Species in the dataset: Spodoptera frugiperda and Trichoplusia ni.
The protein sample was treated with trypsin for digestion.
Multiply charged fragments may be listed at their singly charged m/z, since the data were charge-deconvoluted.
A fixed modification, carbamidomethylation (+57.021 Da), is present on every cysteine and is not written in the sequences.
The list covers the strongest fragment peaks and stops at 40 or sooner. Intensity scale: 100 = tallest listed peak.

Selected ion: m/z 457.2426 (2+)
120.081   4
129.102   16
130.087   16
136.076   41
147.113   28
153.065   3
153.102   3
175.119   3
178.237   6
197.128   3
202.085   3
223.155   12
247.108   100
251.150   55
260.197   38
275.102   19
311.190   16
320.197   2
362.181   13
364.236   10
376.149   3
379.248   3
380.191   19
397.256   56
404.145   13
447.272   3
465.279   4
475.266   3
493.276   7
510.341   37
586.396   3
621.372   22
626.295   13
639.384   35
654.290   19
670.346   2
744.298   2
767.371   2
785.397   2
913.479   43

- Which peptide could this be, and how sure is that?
  [-17.0265]-QYELHLK
ID confidence: almost certain, 99%

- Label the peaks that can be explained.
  [(147.113, "y1 +K"), (260.197, "y2 +L"), (397.256, "y3 +H"), (510.341, "y4 +L"), (639.384, "y5 +E"), (320.197, "y5^2+"), (275.102, "b2 +[-17.0265]-QY"), (404.145, "b3 +E"), (654.290, "b5 +LH"), (767.371, "b6 +L"), (129.102, "y1-H2O"), (130.087, "y1-NH3"), (379.248, "y3-H2O"), (621.372, "y5-H2O"), (311.190, "y5-H2O^2+"), (247.108, "a2"), (376.149, "a3"), (626.295, "a5"), (913.479, "precursor"), (223.155, "internal-LH-CO"), (251.150, "internal-LH"), (362.181, "internal-ELH-H2O"), (364.236, "internal-LHL"), (380.191, "internal-ELH"), (493.276, "internal-ELHL"), (136.076, "Y immonium")]

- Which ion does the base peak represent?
  The peak at m/z 247.108 belongs to a2, i.e. the first 2 residues (QY), charge 1+, minus CO.

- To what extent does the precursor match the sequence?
  The error is +0.1 ppm, given a calculated m/z of 457.2425.

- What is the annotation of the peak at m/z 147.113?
  mz=147.113; ion=y1; description=the last residue (K), charge 1+